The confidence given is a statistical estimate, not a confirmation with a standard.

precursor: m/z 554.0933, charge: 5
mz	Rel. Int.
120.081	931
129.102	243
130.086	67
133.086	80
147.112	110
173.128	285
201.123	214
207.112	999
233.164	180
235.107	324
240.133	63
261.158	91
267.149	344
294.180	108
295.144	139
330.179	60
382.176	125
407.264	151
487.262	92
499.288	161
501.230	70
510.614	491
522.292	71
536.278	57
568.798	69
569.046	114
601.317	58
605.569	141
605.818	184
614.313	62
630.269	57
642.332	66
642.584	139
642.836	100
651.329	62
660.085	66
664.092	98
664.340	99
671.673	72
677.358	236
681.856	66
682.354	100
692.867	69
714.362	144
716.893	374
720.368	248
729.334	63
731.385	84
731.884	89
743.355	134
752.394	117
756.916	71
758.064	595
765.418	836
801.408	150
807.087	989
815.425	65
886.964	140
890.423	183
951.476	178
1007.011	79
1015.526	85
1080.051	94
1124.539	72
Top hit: ISFFLEKENEPPGRELTKEDLFK (prob. 99%)
PTMs: none; Molecular formula: C127H196N30O39; Error: +0.9 ppm; Explained intensity: 74%; Cleavages seen: 14 of 22; Taxon: Homo sapiens; Neutral mass: 2765.430 Da; Stretches of unproven order: I1-S2, N9-E10, P12-K18
Marked peaks: 120.081 (Imm-F), 129.102 (y(1)-H2O), 130.086 (y(1)-NH3), 147.112 (y(1)), 173.128 (a(2)), 201.123 (b(2)), 207.112 (SF-CO internal), 233.164 (FL-CO internal), 235.107 (SF internal), 261.158 (FL internal), 267.149 (FF-CO internal), 294.180 (y(2)), 295.144 (FF internal), 330.179 (b(3)-H2O), 382.176 (SFF internal), 407.264 (y(3)), 501.230 (EKEN internal), 510.614 (y(13)³⁺), 522.292 (y(4)), 651.329 (y(5)), 677.358 (y(17)³⁺), 716.893 (y(12)²⁺), 720.368 (y(18)³⁺), 758.064 (y(19)³⁺), 765.418 (y(13)²⁺), 807.087 (y(20)³⁺), 886.964 (y(15)²⁺), 951.476 (y(16)²⁺), 1007.011 (y(17)-NH3²⁺), 1015.526 (y(17)²⁺), 1080.051 (y(18)²⁺)

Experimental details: The sample was obtained from Homo sapiens. Protein cleavage by trypsin. Fragmentation by HCD.